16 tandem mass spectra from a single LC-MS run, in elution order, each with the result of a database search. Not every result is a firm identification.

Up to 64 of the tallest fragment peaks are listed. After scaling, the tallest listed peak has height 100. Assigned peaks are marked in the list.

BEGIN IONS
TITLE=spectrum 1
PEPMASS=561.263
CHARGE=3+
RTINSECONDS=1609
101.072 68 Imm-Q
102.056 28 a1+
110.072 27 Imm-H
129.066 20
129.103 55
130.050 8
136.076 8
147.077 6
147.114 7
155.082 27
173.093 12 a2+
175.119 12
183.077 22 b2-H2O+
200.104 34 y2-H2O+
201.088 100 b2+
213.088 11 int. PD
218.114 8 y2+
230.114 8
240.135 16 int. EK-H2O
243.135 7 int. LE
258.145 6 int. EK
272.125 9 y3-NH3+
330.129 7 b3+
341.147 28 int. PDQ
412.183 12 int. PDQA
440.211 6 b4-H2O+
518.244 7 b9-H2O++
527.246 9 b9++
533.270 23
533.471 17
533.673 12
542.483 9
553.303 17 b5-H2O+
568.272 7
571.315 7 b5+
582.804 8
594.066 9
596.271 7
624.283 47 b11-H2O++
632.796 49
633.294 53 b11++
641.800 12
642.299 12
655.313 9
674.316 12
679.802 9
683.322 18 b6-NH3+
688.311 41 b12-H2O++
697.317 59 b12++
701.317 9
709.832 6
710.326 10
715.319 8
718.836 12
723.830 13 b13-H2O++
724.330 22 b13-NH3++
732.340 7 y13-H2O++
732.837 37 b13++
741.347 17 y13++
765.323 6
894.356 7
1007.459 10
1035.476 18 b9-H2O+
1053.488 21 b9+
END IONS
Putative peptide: EAEKLESEHPDQAQA 99%
Share of listed intensity explained: 66%; Protein's organism: Homo sapiens

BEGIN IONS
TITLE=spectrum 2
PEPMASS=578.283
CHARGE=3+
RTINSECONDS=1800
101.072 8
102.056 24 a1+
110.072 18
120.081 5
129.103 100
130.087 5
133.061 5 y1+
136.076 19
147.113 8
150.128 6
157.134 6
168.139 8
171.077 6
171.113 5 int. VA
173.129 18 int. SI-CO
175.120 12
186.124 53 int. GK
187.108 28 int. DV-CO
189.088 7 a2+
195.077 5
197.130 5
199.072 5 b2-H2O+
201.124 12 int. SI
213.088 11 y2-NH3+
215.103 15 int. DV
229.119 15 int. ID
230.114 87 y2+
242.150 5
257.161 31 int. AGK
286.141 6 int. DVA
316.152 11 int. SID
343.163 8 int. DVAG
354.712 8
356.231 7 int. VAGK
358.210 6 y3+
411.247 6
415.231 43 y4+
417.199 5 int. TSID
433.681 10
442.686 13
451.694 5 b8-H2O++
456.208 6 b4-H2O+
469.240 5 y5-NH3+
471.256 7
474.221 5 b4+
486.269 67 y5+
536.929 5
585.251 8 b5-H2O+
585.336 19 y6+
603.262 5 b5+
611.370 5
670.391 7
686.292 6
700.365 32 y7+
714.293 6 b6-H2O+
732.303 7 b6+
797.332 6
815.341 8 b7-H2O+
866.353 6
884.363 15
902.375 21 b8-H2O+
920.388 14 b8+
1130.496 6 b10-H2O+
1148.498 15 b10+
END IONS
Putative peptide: ESKEEETSIDVAGKPN 99%
Share of listed intensity explained: 67%; Protein's organism: Homo sapiens

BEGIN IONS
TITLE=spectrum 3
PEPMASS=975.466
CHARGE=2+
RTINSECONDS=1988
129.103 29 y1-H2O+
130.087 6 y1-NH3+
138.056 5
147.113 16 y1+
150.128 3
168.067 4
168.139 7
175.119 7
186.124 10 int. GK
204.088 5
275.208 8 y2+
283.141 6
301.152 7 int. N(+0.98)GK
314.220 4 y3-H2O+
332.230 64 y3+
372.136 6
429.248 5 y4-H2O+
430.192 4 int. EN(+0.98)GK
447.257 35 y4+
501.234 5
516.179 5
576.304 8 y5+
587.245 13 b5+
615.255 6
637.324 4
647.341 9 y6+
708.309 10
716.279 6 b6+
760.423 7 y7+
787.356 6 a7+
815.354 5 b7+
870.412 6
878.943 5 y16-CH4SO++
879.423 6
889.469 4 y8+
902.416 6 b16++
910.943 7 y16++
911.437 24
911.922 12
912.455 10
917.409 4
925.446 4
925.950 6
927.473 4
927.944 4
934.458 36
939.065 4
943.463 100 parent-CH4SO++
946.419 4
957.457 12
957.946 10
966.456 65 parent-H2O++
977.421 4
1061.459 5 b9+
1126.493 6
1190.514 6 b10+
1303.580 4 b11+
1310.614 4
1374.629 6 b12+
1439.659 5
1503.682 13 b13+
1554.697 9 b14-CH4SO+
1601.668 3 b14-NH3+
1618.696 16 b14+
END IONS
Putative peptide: EERGDEVM(+15.99)VELAEN(+0.98)GKK 99%
Share of listed intensity explained: 67%; Protein's organism: Homo sapiens

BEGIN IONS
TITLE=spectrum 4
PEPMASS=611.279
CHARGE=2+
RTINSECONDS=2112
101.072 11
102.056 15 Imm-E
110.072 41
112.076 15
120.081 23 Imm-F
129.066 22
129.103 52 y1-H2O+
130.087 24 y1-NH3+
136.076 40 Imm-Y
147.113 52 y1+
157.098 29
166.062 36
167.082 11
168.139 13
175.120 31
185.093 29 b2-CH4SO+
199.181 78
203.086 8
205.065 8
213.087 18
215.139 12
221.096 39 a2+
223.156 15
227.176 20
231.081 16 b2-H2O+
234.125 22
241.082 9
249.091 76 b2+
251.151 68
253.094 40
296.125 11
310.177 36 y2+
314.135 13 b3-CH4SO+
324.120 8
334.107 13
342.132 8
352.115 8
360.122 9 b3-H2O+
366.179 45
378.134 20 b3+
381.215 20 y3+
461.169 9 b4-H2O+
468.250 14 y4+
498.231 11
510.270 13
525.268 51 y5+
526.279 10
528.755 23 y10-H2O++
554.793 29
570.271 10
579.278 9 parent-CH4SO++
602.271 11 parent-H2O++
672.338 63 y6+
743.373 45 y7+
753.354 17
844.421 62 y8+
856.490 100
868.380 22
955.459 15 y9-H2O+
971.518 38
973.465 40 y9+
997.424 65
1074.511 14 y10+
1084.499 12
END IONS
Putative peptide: M(+15.99)TETAFGSAYK 99%
Share of listed intensity explained: 47%; Protein's organism: Homo sapiens

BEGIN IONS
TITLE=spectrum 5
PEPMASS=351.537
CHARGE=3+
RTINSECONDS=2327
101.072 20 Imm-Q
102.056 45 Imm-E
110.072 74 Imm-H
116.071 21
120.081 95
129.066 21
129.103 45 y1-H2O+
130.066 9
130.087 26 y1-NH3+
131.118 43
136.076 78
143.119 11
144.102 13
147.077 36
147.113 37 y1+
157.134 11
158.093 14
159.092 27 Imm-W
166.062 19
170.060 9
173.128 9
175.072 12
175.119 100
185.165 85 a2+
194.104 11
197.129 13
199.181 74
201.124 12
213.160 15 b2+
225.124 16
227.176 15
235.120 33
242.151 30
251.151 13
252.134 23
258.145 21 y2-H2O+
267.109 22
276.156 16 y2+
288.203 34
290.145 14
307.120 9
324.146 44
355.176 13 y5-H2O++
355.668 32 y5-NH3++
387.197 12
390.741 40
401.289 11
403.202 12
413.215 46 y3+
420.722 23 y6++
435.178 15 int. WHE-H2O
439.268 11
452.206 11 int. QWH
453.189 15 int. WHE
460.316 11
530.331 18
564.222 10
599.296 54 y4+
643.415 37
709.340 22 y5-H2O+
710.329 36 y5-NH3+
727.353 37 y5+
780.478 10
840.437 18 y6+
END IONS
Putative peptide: VLLQWHEK 99%
Share of listed intensity explained: 41%; Protein's organism: Homo sapiens

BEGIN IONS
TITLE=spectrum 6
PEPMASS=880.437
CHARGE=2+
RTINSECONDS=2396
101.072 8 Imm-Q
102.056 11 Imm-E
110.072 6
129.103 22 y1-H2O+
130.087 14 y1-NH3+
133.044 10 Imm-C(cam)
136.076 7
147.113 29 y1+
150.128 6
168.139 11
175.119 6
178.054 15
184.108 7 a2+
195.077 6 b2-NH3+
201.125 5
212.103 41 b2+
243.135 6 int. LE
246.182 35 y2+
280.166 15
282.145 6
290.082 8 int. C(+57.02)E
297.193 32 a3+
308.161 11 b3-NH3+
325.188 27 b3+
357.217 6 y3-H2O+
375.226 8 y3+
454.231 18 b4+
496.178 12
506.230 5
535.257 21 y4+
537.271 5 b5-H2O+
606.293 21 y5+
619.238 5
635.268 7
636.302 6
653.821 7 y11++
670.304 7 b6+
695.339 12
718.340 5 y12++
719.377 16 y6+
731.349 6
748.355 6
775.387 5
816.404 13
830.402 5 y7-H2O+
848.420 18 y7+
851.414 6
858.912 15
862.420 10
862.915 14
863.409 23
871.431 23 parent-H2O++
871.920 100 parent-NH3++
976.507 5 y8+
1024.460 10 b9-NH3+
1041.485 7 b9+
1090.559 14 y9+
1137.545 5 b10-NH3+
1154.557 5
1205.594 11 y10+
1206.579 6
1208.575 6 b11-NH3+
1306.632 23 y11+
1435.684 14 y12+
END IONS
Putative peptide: (+26.02)-QGLETDNKELAC(+57.02)EVK 65%; or none of these 35%

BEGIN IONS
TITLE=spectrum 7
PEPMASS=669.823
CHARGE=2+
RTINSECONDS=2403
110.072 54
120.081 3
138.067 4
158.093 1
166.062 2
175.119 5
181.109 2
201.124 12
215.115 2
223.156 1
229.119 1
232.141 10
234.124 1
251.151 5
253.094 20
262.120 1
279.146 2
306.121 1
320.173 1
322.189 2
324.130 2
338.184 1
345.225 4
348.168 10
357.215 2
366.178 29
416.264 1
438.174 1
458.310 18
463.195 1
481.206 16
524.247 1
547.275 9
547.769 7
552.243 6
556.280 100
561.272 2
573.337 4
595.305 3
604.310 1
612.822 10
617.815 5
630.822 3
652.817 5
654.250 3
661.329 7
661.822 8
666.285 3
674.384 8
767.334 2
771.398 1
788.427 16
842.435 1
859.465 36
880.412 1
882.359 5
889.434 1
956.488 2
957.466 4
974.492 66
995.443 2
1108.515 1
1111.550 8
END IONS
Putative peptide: none found

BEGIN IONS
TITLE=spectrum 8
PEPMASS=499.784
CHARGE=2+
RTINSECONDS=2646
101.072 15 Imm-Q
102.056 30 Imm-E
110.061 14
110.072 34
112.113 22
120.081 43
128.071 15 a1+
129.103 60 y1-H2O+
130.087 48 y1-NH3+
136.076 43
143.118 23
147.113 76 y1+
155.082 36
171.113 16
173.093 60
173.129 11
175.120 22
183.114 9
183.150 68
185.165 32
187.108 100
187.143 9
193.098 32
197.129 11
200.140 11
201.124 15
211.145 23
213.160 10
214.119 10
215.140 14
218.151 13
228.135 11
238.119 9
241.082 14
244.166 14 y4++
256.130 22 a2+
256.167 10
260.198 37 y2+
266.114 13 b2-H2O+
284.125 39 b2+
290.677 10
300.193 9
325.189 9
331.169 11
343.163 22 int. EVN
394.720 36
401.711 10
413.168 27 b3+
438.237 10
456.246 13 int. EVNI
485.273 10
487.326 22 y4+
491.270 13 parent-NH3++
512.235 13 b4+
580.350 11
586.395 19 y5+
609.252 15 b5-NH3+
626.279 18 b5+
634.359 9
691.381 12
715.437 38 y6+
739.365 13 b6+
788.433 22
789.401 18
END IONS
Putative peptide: (+26.02)-EQEVNILK 85%; or none of these 15%
Share of listed intensity explained: 39%; Protein's organism: Homo sapiens

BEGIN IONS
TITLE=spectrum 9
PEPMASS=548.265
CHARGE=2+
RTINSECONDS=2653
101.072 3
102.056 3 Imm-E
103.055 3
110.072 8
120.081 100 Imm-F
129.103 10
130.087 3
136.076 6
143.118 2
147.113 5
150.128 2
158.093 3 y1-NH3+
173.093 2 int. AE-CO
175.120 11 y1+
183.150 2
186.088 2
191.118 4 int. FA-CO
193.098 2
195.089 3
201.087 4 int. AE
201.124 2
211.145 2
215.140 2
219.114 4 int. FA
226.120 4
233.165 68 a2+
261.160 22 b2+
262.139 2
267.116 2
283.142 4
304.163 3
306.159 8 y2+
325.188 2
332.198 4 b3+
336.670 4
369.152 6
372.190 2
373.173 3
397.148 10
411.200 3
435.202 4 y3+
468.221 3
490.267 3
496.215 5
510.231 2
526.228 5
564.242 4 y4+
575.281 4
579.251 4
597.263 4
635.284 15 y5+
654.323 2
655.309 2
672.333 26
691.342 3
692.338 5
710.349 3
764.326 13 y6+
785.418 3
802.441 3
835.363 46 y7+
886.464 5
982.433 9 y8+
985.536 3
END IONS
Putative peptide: LFAEAEEMR 99%
Share of listed intensity explained: 63%; Protein's organism: Homo sapiens

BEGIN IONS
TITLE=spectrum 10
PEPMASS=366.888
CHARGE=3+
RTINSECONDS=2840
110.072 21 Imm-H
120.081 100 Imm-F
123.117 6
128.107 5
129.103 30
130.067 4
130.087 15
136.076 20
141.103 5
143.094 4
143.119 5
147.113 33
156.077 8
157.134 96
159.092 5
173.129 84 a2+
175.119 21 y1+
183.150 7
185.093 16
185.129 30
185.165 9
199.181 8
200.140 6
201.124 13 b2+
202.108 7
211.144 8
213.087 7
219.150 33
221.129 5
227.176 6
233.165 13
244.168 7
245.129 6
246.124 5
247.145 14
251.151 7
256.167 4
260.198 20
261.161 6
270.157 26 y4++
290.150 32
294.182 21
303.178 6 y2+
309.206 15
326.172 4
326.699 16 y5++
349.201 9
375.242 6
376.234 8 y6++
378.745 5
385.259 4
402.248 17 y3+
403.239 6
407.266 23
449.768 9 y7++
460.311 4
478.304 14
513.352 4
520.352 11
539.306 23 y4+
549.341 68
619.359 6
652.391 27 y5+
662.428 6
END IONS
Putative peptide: SLFVLHVQR 99%
Share of listed intensity explained: 35%; Protein's organism: Homo sapiens

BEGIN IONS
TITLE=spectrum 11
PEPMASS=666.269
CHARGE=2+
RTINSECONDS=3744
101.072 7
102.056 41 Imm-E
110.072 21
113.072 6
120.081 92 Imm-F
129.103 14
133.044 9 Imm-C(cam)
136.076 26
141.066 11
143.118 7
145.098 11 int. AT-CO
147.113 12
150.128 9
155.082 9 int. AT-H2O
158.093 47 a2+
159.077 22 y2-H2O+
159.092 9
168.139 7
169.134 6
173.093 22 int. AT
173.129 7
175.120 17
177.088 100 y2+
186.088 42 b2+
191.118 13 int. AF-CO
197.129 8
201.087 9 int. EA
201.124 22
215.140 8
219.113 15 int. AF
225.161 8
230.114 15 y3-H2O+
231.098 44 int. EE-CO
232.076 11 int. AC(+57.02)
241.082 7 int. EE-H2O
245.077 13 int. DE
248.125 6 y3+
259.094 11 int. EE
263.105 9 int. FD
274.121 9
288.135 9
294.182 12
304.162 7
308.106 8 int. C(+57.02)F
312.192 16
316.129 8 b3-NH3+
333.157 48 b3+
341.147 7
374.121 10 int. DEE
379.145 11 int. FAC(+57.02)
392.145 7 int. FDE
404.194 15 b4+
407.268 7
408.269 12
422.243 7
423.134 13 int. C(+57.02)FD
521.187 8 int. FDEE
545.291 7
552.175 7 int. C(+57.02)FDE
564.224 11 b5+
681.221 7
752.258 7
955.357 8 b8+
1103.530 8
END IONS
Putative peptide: NAFAC(+57.02)FDEEATG 99%
Share of listed intensity explained: 69%

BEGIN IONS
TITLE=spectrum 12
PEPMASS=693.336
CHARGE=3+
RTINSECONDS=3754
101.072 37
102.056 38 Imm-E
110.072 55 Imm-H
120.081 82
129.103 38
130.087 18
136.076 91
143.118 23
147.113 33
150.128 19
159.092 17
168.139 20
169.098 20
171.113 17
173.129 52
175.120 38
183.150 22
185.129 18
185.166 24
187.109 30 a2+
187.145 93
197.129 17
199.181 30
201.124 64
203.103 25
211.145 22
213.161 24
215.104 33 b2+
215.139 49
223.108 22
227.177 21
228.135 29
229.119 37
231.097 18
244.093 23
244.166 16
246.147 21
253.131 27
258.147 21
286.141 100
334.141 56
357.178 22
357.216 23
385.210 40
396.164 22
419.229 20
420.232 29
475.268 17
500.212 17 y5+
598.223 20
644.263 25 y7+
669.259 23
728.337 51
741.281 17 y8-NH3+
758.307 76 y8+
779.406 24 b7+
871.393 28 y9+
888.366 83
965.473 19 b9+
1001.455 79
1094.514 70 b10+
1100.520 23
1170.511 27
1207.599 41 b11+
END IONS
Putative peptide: VDTVNHLADELINSGHSDAA 90%
Share of listed intensity explained: 21%; Protein's organism: Homo sapiens

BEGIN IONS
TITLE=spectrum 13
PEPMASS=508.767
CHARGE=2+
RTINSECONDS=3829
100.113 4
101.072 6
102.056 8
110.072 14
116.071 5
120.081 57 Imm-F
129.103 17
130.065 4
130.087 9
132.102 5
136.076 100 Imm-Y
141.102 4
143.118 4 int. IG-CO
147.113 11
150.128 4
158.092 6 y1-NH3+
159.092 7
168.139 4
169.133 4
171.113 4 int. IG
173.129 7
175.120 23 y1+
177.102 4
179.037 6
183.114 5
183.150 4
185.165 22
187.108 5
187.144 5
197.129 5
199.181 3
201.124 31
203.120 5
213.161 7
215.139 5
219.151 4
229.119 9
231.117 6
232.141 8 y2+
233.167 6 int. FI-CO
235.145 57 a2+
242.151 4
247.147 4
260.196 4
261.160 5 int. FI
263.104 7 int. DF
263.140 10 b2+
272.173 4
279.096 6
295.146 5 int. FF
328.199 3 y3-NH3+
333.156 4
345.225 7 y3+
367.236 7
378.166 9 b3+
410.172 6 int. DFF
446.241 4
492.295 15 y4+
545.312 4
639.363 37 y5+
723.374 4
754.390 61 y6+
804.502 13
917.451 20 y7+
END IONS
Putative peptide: VYDFFIGR 99%
Share of listed intensity explained: 60%; Protein's organism: Homo sapiens

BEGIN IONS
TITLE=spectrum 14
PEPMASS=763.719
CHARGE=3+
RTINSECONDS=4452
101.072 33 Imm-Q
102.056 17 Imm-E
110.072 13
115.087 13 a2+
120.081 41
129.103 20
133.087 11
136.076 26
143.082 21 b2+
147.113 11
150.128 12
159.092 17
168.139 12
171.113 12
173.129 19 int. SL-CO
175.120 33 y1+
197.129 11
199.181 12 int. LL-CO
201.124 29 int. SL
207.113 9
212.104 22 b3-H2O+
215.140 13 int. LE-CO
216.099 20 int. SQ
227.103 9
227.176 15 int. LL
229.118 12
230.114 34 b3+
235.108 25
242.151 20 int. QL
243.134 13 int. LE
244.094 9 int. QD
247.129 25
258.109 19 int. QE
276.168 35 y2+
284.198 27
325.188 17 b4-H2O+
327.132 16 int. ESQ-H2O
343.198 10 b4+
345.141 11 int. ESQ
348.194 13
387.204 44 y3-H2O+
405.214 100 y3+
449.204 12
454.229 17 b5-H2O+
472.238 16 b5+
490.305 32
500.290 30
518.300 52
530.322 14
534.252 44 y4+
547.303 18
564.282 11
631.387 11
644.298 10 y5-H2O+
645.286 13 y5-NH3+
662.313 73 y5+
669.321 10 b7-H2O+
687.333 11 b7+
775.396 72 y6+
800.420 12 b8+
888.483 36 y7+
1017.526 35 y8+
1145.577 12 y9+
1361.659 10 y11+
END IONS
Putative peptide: AASLESQLQDTQELLQEETR 99%
Share of listed intensity explained: 66%; Protein's organism: Homo sapiens

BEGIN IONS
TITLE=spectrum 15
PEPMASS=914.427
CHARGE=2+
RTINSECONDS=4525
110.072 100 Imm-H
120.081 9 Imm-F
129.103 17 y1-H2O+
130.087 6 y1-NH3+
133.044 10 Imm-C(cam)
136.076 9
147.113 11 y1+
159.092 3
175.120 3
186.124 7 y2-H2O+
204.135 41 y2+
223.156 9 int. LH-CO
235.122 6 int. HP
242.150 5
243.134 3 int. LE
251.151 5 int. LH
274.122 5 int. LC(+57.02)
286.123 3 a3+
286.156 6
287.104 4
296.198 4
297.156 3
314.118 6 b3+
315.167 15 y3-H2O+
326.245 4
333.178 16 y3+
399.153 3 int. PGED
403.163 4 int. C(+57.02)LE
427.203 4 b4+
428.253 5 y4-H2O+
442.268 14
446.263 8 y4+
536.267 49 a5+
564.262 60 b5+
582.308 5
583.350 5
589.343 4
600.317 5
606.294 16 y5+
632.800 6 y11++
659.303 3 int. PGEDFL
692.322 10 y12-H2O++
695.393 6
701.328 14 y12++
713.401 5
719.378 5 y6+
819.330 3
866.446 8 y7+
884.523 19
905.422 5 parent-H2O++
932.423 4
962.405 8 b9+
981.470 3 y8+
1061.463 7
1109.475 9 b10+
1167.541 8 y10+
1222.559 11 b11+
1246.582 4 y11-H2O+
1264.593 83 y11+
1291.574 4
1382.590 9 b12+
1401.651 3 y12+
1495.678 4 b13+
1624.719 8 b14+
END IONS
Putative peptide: C(+39.99)GILHPGEDFLC(+57.02)LEGK 60%; or C(+39.99)GIIHPGEDFLC(+57.02)LEGK 10%; or none of these 30%

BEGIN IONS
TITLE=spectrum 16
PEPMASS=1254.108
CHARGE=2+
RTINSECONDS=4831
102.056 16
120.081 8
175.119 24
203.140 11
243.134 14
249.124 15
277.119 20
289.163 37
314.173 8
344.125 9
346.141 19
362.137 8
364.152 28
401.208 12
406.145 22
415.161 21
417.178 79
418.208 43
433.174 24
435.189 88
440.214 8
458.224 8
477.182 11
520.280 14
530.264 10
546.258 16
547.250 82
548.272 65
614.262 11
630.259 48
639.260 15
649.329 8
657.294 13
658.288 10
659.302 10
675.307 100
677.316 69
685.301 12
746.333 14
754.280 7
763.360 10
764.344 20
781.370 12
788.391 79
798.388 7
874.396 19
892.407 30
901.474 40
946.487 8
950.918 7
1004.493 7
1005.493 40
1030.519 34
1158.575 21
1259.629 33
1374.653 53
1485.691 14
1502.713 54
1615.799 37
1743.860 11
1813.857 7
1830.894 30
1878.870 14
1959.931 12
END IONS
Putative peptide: unidentified

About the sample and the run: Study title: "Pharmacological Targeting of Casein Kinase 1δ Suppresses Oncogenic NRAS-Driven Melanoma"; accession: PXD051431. Material from Homo sapiens was analysed. The study asks how oncogenic NRAS Q61 mutants are stabilised in melanoma and identifies CK1δ and the deubiquitinase USP46 as regulators. Tandem affinity purification coupled to mass spectrometry was used to find interactors of FLAG-S-tagged NRAS Q61R and USP46, compared with an empty vector control, in melanoma cells. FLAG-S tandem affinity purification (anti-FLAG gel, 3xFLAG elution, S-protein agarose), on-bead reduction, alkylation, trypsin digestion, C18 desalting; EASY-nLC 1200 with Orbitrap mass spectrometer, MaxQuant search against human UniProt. Recorded for this sample: strain: SK-MEL-103; material: cells; treatment: bait: FLAG-S-NRAS Q61R; extract: tandem affinity purification (anti-FLAG then S-protein). Proteolytic enzyme: trypsin. Spectra were acquired by HCD fragmentation; the instrument was Q Exactive.